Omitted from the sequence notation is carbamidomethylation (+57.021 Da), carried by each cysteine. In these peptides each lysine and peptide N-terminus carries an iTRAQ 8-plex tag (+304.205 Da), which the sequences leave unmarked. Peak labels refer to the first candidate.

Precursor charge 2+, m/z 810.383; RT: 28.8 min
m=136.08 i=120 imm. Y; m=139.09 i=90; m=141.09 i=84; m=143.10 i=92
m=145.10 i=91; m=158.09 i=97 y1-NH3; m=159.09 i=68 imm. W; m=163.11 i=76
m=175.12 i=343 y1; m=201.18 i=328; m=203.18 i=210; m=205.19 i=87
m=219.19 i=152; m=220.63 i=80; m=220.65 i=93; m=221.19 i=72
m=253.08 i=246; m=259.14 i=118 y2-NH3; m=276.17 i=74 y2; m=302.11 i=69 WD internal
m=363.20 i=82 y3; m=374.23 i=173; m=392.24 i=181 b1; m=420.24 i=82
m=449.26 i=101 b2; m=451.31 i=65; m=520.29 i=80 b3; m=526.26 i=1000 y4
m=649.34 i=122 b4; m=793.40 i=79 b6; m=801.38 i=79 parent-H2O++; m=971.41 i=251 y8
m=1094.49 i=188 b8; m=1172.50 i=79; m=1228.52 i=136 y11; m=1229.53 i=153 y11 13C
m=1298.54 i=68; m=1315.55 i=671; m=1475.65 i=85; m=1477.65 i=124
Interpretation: SGAESGWDYSTR, very high, 99%
Chemical formula: C62[13C]7H102N19[15N]O25; Theoretical neutral mass: 1618.7530 Da; Explained intensity: 52%; Backbone bonds with an ion: 9 of 11; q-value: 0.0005; Protein: Trehalase (C7M84_011814, A0A423T0Q0); Order not shown by the fragments: S5-G6, W7-D8

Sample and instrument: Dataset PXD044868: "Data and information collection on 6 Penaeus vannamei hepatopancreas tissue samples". Taxonomy: Penaeus vannamei. The sample: material: hepatopancreas; treatment: white spot syndrome virus infection; time: 12 h post infection. Proteolysis was carried out with trypsin. The data come from Q Exactive HF.